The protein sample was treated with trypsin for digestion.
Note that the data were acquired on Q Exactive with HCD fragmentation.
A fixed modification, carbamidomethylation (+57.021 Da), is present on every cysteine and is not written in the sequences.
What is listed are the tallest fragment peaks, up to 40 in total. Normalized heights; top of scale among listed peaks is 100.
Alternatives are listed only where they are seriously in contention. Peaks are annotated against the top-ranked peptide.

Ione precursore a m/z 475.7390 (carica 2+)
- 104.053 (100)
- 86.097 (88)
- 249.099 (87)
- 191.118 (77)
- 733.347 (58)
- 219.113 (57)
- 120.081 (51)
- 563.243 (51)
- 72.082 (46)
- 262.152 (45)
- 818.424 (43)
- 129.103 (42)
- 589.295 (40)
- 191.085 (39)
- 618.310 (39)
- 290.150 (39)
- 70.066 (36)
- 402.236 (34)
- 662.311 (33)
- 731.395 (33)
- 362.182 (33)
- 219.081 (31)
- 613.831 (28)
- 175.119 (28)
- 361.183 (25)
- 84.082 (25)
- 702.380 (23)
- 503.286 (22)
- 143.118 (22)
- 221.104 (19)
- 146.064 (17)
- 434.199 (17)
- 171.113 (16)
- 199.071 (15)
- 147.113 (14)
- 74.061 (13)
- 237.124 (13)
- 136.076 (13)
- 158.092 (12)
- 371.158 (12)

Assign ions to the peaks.
ion	m/z
y1 +R	175.12
y3 +GE	361.18
y5 +ID	589.30
y6 +I	702.38
b2 +(pyro)-QH	249.10
b3 +I	362.18
y1-NH3	158.09
a2	221.10
Imm-L/I	86.10

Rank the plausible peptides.
- (pyro)-QHIIDGER (0.95)
Probable co-eluting peptide: AFAVEGDSR, charge 2, m/z 476.23; its peaks: b2 219.11, y2 262.15, b3 290.15, y4 434.20, y5 563.24, y6 662.31, y7 733.35